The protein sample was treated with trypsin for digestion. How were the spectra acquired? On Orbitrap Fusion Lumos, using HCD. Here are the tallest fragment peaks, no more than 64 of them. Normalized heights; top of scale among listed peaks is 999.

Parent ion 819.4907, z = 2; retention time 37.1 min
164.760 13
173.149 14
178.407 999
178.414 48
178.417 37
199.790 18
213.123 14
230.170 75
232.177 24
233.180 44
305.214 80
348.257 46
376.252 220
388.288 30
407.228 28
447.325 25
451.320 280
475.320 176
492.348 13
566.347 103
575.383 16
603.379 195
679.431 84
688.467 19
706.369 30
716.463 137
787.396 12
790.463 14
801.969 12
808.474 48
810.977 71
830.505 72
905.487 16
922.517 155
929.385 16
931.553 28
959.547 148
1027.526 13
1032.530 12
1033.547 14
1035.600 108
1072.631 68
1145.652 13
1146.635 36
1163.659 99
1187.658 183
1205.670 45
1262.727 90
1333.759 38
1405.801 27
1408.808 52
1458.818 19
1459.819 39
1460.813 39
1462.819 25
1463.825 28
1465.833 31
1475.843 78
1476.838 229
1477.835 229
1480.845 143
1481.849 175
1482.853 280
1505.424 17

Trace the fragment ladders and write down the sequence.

The uncharged mass of the precursor at m/z 819.4907 (2+) is 1636.967 Da.

y ions, from the C-terminus, starting at water plus a proton (19.018):
y1 451.320: +432.302 = K(+304.21)
y2 566.347: +115.027 = D
y3 679.431: +113.084 = L/I
y4 808.474: +129.043 = E
y5 922.517: +114.043 = N
y6 1035.600: +113.083 = L/I
y7 1163.659: +128.059 = Q
y8 1262.727: +99.068 = V
Remaining mass between the last y ion and MH+: 375.25 = A with the terminal +304.21

b-ion ladder, read starting at the N-terminus, from a single proton (1.007):
b1 376.252: +375.245 = A with the terminal +304.21
b2 475.320: +99.068 = V
b3 603.379: +128.059 = Q
b4 716.463: +113.084 = L/I
b5 830.505: +114.042 = N
b6 959.547: +129.042 = E
b7 1072.631: +113.084 = L/I
b8 1187.658: +115.027 = D
Beyond the last b ion, up to the whole peptide (MH+, less water): 432.31 = K(+304.21)

The peptide assignment is [+304.2071]-AVQINELDK[+304.2071], for which the calculated mass is 1636.965 Da. The steps do not tell L from I, so the letters chosen there are not shown by the ladders.

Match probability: 99%
Peak labels: y1 451.320 | y2 566.347 | y3 679.431 | y4 808.474 | y5 922.517 | y6 1035.600 | y7 1163.659 | y8 1262.727 | b1 376.252 | b2 475.320 | b3 603.379 | b4 716.463 | b5 830.505 | b6 959.547 | b7 1072.631 | b8 1187.658 | y4-H2O 790.463 | y5-NH3 905.487 | y7-H2O 1145.652 | y7-NH3 1146.635 | a1 348.257 | a2 447.325 | a3 575.383 | a4 688.467 | a6 931.553 | parent-NH3++ 810.977 | intact tag 305.214